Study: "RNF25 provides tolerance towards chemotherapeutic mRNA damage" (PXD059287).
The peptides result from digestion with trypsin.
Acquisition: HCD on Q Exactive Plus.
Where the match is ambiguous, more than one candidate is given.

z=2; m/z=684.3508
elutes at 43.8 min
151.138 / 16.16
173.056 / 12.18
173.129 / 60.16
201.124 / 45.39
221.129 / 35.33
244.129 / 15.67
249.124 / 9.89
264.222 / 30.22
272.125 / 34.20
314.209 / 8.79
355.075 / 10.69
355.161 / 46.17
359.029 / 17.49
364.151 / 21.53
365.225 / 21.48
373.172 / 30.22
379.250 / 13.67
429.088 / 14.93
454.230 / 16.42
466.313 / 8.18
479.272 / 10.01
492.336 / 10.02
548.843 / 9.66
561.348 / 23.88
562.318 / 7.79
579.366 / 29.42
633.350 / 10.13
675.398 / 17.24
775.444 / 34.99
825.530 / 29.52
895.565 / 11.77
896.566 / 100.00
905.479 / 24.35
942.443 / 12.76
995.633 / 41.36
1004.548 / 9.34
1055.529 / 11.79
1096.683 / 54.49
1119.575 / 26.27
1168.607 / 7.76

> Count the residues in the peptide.
Number of residues: 12.

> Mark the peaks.
a2 = 221.129, b2 = 249.124, b3 = 364.151, y3 = 365.225, y5 = 561.348, y8 = 905.479, y9 = 1004.548, y10 = 1119.575

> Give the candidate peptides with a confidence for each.
#1 TFDVETNPVPSR(+6.02), firm, 99%

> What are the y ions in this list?
y3, y5, y8, y9 and y10.

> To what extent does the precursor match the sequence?
The mass error is +3.4 ppm, as the calculated m/z is 684.3485.

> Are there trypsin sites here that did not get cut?
The peptide contains none.

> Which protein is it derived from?
Zinc finger protein 12 (ZNF12, P17014), residues 120 to 131.